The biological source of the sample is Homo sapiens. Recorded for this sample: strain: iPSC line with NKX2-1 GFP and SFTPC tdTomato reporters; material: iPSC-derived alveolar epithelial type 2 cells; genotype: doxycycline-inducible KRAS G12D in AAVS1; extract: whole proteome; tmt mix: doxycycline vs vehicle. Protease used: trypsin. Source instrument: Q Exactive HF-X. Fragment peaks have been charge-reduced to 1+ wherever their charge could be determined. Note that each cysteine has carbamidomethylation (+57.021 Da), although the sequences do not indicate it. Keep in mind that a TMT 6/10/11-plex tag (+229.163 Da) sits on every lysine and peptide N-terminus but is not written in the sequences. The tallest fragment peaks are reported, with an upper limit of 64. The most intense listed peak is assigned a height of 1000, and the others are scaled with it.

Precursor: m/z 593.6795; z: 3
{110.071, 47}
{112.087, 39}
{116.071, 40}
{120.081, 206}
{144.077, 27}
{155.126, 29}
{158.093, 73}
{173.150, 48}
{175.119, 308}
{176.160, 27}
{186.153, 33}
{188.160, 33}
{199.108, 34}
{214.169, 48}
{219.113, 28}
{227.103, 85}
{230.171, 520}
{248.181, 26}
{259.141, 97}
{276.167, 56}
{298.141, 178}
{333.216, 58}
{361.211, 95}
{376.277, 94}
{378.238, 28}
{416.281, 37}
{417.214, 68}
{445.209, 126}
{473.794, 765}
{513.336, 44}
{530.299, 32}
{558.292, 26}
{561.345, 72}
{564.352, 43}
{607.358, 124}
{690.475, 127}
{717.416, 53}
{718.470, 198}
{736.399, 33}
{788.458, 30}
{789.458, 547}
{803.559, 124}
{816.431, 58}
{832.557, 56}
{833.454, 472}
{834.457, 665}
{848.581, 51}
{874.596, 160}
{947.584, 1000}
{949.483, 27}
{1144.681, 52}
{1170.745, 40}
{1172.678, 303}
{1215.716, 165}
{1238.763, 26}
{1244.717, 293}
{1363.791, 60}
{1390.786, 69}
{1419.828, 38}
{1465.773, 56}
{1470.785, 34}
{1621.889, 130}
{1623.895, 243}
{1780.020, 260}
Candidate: MKIDPEAFITR
P(correct): 99%
Mods: only the fixed ones
Elemental formula: C75[13C]8H137N17[15N]2O21S
Monoisotopic mass: 1778.0166 Da
Error: +0.0 ppm
Bond coverage: 9 of 10
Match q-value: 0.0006
Taxon: Homo sapiens
Measured neutral mass: 1778.017 Da
Residues whose order the peaks leave open: A7-F8
Fragment ions: 112.087 is imm R-NH3 | 120.081 is imm F | 158.093 is y1-NH3 | 175.119 is y1 | 230.171 is whole tag | 259.141 is y2-NH3 | 276.167 is y2 | 298.141 is int(PEA) | 333.216 is a1 | 361.211 is b1 | 416.281 is b3++ | 445.209 is int(PEAF) | 473.794 is b4++ | 558.292 is int(PEAFI) | 607.358 is y5 | 690.475 is a2 | 718.470 is b2 | 736.399 is y6 | 803.559 is a3 | 816.431 is y7-NH3 | 833.454 is y7 | 1144.681 is a6 | 1172.678 is b6 | 1390.786 is b8